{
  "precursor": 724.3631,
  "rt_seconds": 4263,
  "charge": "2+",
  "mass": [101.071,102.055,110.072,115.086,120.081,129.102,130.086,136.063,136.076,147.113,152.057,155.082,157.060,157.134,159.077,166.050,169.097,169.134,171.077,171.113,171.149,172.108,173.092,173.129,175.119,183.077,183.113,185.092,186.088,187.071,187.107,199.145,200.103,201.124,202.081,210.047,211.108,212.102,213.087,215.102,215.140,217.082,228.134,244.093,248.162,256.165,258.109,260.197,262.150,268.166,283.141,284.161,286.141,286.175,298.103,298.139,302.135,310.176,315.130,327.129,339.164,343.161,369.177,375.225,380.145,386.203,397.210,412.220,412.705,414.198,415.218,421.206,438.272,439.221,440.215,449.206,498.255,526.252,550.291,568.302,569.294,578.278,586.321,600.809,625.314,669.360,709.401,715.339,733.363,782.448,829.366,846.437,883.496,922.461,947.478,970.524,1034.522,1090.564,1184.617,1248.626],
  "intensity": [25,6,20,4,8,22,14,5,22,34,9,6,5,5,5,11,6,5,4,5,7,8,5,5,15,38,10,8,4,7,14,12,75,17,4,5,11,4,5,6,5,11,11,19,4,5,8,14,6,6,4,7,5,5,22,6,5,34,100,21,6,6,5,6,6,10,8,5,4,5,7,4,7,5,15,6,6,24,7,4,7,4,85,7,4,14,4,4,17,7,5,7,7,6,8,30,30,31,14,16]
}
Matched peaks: 147.113 is y1 +K; 260.197 is y2 +L; 375.225 is y3 +D; 586.321 is y5 +PN; 733.363 is y6 +M(ox); 846.437 is y7 +L; 947.478 is y8 +T; 1034.522 is y9 +S; 1248.626 is y11 +DV; 200.103 is b2 +AQ; 315.130 is b3 +D; 414.198 is b4 +V; 129.102 is y1-H2O; 130.086 is y1-NH3; 569.294 is y5-NH3; 669.360 is y6-CH4SO; 970.524 is y9-CH4SO; 1184.617 is y11-CH4SO; 183.077 is b2-NH3; 298.103 is b3-NH3; 172.108 is a2; 386.203 is a4; 169.097 is VS-H2O internal; 187.107 is VS internal; 212.102 is PN internal; 215.102 is DV internal; 215.140 is TL internal; 244.093 is QD internal; 302.135 is DVS internal; 327.129 is PND internal; 343.161 is QDV internal; 440.215 is PNDL internal; 449.206 is STLM(ox) internal; 101.071 is imm Q
Likeliest peptide: AQDVSTLM(ox)PNDLK (firm, 99%)
PTMs: oxidation on M8
Elemental formula: C60H102N16O23S
Explained intensity: 57%
Bonds covered: 10 of 12
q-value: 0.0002
Species: Caenorhabditis elegans
Precursor neutral mass: 1446.712 Da
Order not shown by the fragments: A1-Q2, P9-N10

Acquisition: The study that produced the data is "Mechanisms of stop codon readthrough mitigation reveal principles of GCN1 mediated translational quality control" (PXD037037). The study covers Caenorhabditis elegans and Homo sapiens. The protein sample was treated with trypsin for digestion. Note that the data were acquired on Q Exactive HF with HCD fragmentation.